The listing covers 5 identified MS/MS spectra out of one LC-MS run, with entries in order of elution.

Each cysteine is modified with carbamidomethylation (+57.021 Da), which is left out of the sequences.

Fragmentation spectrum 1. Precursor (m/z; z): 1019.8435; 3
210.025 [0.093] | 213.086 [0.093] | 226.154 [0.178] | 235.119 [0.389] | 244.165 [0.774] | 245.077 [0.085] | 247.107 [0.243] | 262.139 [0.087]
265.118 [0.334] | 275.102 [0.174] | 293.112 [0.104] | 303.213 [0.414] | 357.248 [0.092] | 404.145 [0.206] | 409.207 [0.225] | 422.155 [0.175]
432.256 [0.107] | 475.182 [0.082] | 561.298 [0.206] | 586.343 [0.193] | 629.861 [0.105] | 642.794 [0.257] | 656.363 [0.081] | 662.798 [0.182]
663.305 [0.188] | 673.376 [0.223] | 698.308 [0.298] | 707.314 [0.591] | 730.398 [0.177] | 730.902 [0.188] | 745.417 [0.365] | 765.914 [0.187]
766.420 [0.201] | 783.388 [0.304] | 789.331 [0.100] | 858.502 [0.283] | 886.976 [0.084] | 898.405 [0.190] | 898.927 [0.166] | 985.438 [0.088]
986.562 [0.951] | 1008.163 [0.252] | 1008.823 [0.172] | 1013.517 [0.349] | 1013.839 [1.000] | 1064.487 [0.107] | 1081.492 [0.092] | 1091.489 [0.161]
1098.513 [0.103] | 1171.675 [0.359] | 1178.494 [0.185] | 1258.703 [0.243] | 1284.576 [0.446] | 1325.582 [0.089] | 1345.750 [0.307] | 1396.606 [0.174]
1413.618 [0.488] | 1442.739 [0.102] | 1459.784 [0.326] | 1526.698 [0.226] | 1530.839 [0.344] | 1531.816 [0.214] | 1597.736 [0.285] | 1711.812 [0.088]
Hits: {"QAQQERDELADEIANSSGKGALALEEKR at M+1": "90%"}
Mods: none
Calculated monoisotopic mass: 3055.5170 Da
Explained intensity: 65%
Taxon: Homo sapiens
Precursor neutral mass: 3056.509 Da (M+1 peak)
Explained peaks: int. DE 245.077, y2+ 303.213, y3+ 432.256, y4+ 561.298, y11++ 586.343, y12++ 629.861, b11++ 642.794, y5-H2O+ 656.363, y13++ 673.376, b12-H2O++ 698.308, b12++ 707.314, y14++ 730.398, y14++ isotope 730.902, y6+ 745.417, y15++ 765.914, y15++ isotope 766.420, y7+ 858.502, y17++ 886.976, b8+ 985.438, y9+ 986.562, prec-H2O+++ 1013.517, prec-NH3+++ 1013.839, b20++ 1064.487, b9-NH3+ 1081.492, b21-NH3++ 1091.489, b9+ 1098.513, y11+ 1171.675, y12+ 1258.703, b11+ 1284.576, y13+ 1345.750, b12-NH3+ 1396.606, b12+ 1413.618, y14-NH3+ 1442.739, y14+ 1459.784, b13+ 1526.698, y15+ 1530.839, b14+ 1597.736

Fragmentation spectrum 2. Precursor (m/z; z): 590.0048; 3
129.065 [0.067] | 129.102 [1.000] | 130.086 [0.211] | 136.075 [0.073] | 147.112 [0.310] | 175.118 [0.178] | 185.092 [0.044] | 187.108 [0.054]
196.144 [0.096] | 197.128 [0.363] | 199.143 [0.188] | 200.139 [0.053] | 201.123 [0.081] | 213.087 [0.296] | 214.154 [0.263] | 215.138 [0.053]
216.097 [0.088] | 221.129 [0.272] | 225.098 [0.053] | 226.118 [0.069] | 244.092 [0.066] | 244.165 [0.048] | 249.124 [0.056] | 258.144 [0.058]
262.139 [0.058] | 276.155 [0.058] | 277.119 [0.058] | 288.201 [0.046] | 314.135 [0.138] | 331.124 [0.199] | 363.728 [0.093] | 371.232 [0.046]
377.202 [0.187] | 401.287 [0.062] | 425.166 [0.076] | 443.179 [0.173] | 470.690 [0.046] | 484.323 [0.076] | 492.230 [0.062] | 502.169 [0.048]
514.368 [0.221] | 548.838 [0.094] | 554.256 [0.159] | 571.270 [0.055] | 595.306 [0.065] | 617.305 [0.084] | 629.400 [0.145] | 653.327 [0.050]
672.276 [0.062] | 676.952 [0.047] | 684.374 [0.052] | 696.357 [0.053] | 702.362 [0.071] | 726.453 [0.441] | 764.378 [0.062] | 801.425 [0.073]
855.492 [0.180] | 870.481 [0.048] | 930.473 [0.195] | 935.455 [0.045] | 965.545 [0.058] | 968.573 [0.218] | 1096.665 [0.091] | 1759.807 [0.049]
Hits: {"QISQDVKLEPDILLR at M+1": "90%"}
Mods: none
Calculated monoisotopic mass: 1765.9938 Da
Explained intensity: 30%
Taxon: Homo sapiens
Precursor neutral mass: 1766.993 Da (M+1 peak)
Explained peaks: y1+ 175.118, a2+ 214.154, y2+ 288.201, int. SQD 331.124, y6++ 363.728, y3+ 401.287, y4+ 514.368, y9++ 548.838, b5-H2O+ 554.256, y5+ 629.400, b6-H2O+ 653.327, y6+ 726.453, y7+ 855.492, y8+ 968.573, y9+ 1096.665

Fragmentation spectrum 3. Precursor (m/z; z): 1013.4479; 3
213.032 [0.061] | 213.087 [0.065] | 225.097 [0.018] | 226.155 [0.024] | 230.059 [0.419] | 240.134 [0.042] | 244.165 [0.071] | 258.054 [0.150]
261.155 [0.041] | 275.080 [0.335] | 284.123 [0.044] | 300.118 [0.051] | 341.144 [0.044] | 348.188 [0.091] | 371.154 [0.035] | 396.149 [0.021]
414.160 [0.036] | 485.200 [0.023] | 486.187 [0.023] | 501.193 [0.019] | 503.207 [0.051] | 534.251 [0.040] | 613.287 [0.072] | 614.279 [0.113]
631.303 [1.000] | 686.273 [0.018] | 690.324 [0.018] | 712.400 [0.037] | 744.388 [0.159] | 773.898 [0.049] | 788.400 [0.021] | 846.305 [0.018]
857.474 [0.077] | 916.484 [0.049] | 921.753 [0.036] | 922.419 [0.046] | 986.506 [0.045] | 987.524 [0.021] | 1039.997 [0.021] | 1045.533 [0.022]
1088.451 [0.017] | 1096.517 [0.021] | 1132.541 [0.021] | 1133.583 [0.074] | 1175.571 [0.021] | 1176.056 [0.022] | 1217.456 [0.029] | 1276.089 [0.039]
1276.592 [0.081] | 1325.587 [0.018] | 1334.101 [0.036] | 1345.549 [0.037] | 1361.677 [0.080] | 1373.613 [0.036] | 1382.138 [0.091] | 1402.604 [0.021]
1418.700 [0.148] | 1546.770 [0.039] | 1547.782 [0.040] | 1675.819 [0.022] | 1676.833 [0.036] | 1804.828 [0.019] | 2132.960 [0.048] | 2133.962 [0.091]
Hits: {"CNPDSNSANCLEEKGPMFELLPGESNK at M+1": "90%"}
Mods: only the fixed ones
Calculated monoisotopic mass: 3036.3263 Da
Explained intensity: 68%
Taxon: Homo sapiens
Precursor neutral mass: 3037.322 Da (M+1 peak)
Explained peaks: int. PD 213.087, b2-NH3+ 258.054, y2+ 261.155, b2+ 275.080, int. PGE 284.123, int. PDS 300.118, y3+ 348.188, int. PGES 371.154, int. NPDS 414.160, int. PGESN 485.200, int. PDSNS 501.193, y5+ 534.251, y6-H2O+ 613.287, y6-NH3+ 614.279, y6+ 631.303, y7+ 744.388, y14++ 773.898, b8+ 846.305, y8+ 857.474, y25+++ 921.753, y9+ 986.506, y19++ 1096.517, y10+ 1133.583, y23++ 1276.089, y23++ isotope 1276.592, y12+ 1361.677, y25-NH3++ 1373.613, y25++ 1382.138, y13+ 1418.700, y15+ 1675.819, y15+ isotope 1676.833

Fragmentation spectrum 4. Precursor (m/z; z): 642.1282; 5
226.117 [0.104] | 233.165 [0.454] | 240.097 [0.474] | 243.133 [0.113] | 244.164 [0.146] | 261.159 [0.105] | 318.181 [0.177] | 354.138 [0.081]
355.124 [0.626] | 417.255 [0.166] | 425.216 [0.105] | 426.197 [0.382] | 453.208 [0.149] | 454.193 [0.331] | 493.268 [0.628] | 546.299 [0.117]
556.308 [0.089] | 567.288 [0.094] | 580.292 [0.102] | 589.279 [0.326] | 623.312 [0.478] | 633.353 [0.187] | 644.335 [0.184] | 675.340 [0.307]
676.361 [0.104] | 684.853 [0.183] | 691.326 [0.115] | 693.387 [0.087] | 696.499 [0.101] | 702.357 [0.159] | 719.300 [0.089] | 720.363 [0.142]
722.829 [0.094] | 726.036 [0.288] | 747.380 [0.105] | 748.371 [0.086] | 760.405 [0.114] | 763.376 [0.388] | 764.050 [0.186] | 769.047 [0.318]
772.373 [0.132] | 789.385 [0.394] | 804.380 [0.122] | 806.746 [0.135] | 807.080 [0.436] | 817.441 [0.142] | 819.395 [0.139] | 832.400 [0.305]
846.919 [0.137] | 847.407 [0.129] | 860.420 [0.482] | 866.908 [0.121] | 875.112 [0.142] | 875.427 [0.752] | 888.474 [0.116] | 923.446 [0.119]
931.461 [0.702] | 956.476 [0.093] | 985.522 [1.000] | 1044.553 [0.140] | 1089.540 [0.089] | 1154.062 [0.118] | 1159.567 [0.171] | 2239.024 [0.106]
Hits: {"QQDVLGFLEANKIGFEEKDIAANEENRK at M+1": "90%"}
Mods: none
Calculated monoisotopic mass: 3204.6051 Da
Explained intensity: 56%
Taxon: Homo sapiens
Precursor neutral mass: 3205.605 Da (M+1 peak)
Explained peaks: int. FL-CO 233.165, b2-NH3+ 240.097, int. LE 243.133, int. FL 261.159, int. LGF 318.181, b3-H2O+ 354.138, b3-NH3+ 355.124, y3+ 417.255, b4-H2O+ 453.208, b4-NH3+ 454.193, y4+ 546.299, y10++ 580.292, b6-H2O+ 623.312, y11++ 644.335, y5+ 675.340, y18+++ 702.357, y19+++ 726.036, y20+++ 769.047, y6+ 789.385, y21+++ 806.746, y21+++ isotope 807.080, y14++ 846.919, y7+ 860.420, y15-NH3++ 866.908, y15++ 875.427, y16-NH3++ 923.446, y8+ 931.461, y9+ 1044.553, y10+ 1159.567

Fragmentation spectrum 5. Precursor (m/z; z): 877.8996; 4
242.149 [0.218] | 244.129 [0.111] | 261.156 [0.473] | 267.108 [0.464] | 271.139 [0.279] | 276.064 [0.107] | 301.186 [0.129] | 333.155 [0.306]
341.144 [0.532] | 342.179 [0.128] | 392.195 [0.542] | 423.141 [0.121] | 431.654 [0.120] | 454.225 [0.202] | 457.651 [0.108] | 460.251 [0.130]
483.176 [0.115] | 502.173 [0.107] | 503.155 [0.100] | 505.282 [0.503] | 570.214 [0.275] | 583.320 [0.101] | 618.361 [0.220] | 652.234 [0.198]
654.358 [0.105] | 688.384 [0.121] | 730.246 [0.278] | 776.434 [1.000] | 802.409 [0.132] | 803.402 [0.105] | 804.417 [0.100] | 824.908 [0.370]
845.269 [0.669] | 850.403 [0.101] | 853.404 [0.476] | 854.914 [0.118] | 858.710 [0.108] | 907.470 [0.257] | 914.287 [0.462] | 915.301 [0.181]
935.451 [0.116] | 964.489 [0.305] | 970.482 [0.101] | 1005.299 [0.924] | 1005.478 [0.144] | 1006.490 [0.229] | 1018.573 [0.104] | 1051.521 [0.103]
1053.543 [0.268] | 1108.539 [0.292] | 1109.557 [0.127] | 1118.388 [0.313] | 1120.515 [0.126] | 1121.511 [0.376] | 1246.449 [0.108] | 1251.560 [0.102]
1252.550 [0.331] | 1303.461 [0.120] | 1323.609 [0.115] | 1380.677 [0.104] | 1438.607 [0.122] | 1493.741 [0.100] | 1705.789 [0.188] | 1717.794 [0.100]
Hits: {"HESESCDCLQGFQIVHSLGGGTGSGMGTLLMNK at M+1": "90%"}
Mods: only the fixed ones
Calculated monoisotopic mass: 3506.5687 Da
Explained intensity: 56%
Taxon: Homo sapiens
Precursor neutral mass: 3507.569 Da (M+1 peak)
Explained peaks: int. LQ 242.149, y2-NH3+ 244.129, y2+ 261.156, b2+ 267.108, int. CD 276.064, int. QGF 333.155, y3+ 392.195, b7++ 423.141, b4+ 483.176, b8++ 503.155, y4+ 505.282, b5+ 570.214, y5+ 618.361, b11++ 652.234, b6+ 730.246, y7+ 776.434, b7+ 845.269, y18-H2O++ 850.403, y8+ 907.470, y9+ 964.489, b8+ 1005.299, y10+ 1051.521, y11+ 1108.539, b9+ 1118.388, b10+ 1246.449, b11+ 1303.461, y15+ 1380.677, y16+ 1493.741

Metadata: The material is from Homo sapiens. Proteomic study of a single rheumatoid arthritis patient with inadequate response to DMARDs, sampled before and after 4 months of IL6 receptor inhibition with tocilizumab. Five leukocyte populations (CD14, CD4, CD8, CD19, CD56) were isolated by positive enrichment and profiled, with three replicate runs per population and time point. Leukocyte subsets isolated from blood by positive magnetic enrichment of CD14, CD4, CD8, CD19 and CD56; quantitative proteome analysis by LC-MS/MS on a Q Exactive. Sample conditions: clinical group: rheumatoid arthritis; material: CD19+ B cells; method: LC-MS/MS Q Exactive. Protease for the digest: trypsin. These are HCD spectra.